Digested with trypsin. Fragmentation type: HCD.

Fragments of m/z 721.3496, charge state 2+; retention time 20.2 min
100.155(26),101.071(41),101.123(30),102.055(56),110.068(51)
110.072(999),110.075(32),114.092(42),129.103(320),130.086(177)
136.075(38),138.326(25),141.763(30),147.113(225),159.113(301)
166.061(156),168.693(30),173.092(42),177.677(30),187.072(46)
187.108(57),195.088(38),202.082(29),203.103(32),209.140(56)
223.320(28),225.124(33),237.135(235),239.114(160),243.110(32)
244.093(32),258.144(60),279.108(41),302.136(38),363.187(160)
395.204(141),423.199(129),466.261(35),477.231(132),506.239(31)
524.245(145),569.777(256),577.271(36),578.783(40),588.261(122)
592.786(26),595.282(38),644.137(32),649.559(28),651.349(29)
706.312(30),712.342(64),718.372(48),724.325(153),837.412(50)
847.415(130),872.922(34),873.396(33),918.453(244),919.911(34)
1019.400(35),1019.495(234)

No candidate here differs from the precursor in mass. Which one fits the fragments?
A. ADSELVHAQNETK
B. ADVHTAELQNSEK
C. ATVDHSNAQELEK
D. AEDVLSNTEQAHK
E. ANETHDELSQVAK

B; ADVHTAELQNSEK.

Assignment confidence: 99%
Peak labels:
immonium Q 101.071
immonium E 102.055
immonium H 110.072
y1-18 129.103
y1-17 130.086
y1 147.113
TA internal 173.092
b2 187.072
NS internal 202.082
VH-28 internal 209.140
VH internal 237.135
HT internal 239.114
QN internal 243.110
a3 258.144
TAE internal 302.136
y3 363.187
a4 395.204
b4 423.199
y4 477.231
b5-18 506.239
b5 524.245
y10-18(2+) 569.777
b6-18 577.271
y10(2+) 578.783
y5-17 588.261
b6 595.282
b7-18 706.312
parent-18(2+) 712.342
y6 718.372
b7 724.325
b8 837.412
y7 847.415
y8 918.453
y9 1019.495